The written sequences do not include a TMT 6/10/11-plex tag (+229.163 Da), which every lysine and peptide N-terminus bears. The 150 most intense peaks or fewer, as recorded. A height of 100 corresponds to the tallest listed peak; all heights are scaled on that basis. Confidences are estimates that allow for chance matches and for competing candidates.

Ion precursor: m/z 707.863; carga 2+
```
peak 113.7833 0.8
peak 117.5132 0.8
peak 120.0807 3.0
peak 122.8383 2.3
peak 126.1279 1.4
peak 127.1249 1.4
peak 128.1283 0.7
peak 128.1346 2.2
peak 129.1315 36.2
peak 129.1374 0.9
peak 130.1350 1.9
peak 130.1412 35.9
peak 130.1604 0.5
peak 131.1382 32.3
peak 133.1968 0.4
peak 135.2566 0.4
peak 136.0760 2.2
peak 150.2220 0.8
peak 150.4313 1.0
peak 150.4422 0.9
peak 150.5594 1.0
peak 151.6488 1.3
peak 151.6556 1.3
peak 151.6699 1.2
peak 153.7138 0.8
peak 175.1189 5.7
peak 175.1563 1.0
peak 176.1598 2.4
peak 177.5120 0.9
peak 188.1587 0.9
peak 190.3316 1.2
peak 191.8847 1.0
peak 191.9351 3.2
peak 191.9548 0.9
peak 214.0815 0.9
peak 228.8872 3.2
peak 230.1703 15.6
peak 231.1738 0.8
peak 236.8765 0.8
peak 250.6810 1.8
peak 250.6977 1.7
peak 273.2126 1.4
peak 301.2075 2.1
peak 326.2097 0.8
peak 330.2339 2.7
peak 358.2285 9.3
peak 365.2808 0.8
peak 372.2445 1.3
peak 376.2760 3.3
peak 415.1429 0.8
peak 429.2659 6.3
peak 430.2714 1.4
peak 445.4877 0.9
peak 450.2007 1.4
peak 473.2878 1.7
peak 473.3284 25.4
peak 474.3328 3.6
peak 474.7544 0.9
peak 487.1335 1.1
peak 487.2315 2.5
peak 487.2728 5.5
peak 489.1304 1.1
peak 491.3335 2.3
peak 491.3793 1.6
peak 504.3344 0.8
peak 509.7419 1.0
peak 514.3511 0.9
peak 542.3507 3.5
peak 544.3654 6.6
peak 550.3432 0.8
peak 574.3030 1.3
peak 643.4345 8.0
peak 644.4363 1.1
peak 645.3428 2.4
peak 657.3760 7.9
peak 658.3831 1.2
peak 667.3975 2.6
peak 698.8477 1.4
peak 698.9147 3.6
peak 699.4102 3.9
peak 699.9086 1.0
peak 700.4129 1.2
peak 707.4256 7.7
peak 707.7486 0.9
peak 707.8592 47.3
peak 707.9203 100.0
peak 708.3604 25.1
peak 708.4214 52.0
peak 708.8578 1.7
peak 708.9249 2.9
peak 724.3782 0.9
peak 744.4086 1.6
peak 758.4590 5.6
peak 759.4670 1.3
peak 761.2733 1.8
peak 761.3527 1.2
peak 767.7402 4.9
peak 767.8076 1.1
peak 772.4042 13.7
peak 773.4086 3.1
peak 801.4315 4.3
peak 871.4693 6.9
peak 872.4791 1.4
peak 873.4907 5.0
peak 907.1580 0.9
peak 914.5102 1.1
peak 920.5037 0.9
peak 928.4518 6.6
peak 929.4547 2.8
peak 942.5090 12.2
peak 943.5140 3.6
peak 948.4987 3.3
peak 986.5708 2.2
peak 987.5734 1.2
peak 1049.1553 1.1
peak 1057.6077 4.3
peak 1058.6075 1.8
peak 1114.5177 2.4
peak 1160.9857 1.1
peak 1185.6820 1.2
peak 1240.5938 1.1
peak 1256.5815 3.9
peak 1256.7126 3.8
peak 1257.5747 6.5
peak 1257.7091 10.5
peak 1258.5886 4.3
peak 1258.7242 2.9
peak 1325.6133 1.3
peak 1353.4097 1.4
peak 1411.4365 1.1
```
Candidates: {"AADSAVGFYER": "high, 99%"}
Mods: only the fixed ones
Calculated monoisotopic mass: 1413.7091 Da
Explained intensity: 37%
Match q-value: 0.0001
Precursor neutral mass: 1413.711 Da
Order taken from the database: Y9-E10
Matched peaks: 707.86: prec(2+); 129.13: reporter; 130.14: reporter; 131.14: reporter; 708.36: prec(2+) isotope; 230.17: cleaved tag; 928.45: y8; 175.12: y1; 487.27: b3; 801.43: b7; 948.50: b8; 120.08: imm F; 929.45: y8 isotope; 645.34: b5; 1114.52: y10; 128.13: reporter; 136.08: imm Y; 301.21: b1; 130.14: reporter; 708.86: prec(2+) 2nd isotope; 744.41: b6; 126.13: reporter; 127.12: reporter; 450.20: y3-NH3; 273.21: a1; 574.30: b4; 372.24: b2; 1240.59: b10; 920.50: a8; 129.14: reporter; 231.17: cleaved tag isotope; 128.13: reporter
Further peaks fit a co-eluting peptide: QALDDVAPK (2+), giving 376.28: y1; 429.27: b2; 473.33: y2; 542.35: b3; 544.37: y3; 643.43: y4; 657.38: b4; 758.46: y5; 772.40: b5; 871.47: b6; 873.49: y6; 942.51: b7; 986.57: y7; 1057.61: y8

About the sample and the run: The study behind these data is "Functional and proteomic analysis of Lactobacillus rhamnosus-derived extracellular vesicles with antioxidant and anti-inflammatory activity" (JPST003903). Sample organism: Lacticaseibacillus rhamnosus. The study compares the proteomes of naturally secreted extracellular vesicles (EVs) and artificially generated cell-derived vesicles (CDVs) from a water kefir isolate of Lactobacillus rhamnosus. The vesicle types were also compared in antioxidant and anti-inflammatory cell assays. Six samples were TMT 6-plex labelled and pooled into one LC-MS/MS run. Recorded for this sample: strain: BS-Pro-8 (KCTC 15876BP); material: bacterial vesicles (extracellular vesicles and cell-derived vesicles, pooled); method: TMT 6-plex, nano-LC C18, Orbitrap Exploris 480; tmt channels: extracellular vesicles and cell-derived vesicles. The protein sample was treated with trypsin for digestion. Acquired with HCD fragmentation.